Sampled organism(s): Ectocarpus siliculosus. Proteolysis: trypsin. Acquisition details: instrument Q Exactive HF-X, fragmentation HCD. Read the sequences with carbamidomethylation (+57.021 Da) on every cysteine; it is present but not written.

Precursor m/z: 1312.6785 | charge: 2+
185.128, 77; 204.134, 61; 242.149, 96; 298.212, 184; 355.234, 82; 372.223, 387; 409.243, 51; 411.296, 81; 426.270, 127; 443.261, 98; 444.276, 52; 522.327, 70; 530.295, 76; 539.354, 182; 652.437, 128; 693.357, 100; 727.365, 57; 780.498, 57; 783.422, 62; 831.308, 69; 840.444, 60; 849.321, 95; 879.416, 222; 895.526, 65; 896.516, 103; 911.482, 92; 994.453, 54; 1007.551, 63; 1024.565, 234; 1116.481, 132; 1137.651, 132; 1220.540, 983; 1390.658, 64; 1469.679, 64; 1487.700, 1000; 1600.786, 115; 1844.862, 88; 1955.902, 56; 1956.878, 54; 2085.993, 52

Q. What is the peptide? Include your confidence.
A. {"LALLQLQDELPGIPEDGEYSAPAGK": "99%"}

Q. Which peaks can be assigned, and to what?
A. 204.134 -> y2 +GK, 372.223 -> y4 +PA, 443.261 -> y5 +A, 530.295 -> y6 +S, 693.357 -> y7 +Y, 879.416 -> y9 +GE, 994.453 -> y10 +D, 1220.540 -> y12 +PE, 1390.658 -> y14 +GI, 1487.700 -> y15 +P, 1600.786 -> y16 +L, 1844.862 -> y18 +DE, 2085.993 -> y20 +LQ, 185.128 -> b2 +LA, 298.212 -> b3 +L, 411.296 -> b4 +L, 539.354 -> b5 +Q, 652.437 -> b6 +L, 780.498 -> b7 +Q, 895.526 -> b8 +D, 1024.565 -> b9 +E, 1137.651 -> b10 +L, 1469.679 -> y15-18, 1955.902 -> y19-17, 522.327 -> b5-17, 242.149 -> internal-LQ, 355.234 -> internal-LLQ, 426.270 -> internal-ALLQ

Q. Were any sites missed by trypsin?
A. No.

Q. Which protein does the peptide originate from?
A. Similar to Uncharacterized protein conserved in bacteria with a cystatin-like fold (Esi_0027_0131, D7FUF8), residues 93 to 117.

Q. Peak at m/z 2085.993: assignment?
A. m/z 2085.993 is identified as y20, representing the last 20 residues (LQDELPGIPEDGEYSAPAGK), charge 1+.

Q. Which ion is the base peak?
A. The peak at m/z 1487.700 is assigned to y15, which represents the last 15 residues (PGIPEDGEYSAPAGK), charge 1+.